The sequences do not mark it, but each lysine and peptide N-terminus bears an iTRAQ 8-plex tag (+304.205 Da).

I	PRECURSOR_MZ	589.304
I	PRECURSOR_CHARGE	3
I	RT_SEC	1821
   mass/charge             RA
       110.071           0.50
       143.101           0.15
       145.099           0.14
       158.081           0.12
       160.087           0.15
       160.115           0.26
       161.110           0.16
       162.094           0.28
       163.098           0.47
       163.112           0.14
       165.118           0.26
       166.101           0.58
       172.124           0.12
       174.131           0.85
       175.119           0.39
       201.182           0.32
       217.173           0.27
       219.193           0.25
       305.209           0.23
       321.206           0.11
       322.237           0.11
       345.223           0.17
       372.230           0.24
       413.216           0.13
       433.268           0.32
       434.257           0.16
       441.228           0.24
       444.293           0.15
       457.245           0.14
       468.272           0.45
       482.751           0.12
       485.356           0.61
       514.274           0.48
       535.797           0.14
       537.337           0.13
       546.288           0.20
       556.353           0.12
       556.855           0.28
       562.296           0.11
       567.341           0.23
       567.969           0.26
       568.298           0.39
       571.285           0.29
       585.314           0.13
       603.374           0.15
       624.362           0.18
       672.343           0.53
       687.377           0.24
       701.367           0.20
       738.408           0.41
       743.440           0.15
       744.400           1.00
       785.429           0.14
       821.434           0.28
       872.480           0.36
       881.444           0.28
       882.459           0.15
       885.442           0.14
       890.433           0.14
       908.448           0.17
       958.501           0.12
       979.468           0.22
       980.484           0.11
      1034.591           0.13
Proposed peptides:
  YVGNM[Oxidation]HGNEVLGR (0.99)
Mods: oxidation on M5 | Molecular formula: C68[13C]7H120N23[15N]O23S | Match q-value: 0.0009 | Protein match: Carboxypeptidase N catalytic chain (CPN1, Q2KJ83) | Protein positions: 80-92 | Taxon: Bos taurus | Precursor neutral mass: 1764.890 Da | Order not shown by the fragments: N8-E9, L11-G12
Peak annotations:
* 744.400 = y7+
* 110.071 = imm(H)
* 468.272 = b1+
* 738.408 = b4+
* 175.119 = y1+
* 568.298 = parent-CH4SO+++ iso1
* 881.444 = y8+
* 567.969 = parent-CH4SO+++
* 687.377 = y6+
* 441.228 = y8++
* 567.341 = b2+
* 305.209 = tag ion
* 624.362 = b3+
* 345.223 = y3+
* 444.293 = y4+
* 885.442 = b5+
* 958.501 = b6-CH4SO+

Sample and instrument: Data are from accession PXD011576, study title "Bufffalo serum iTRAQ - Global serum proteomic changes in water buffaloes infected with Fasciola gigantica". The biological source of the sample is Bos taurus. The sample: material: serum; extract: abundant protein depletion (ProteoMiner), tryptic peptides. Cleaved with trypsin. Instrument: LTQ Orbitrap; fragmentation: HCD.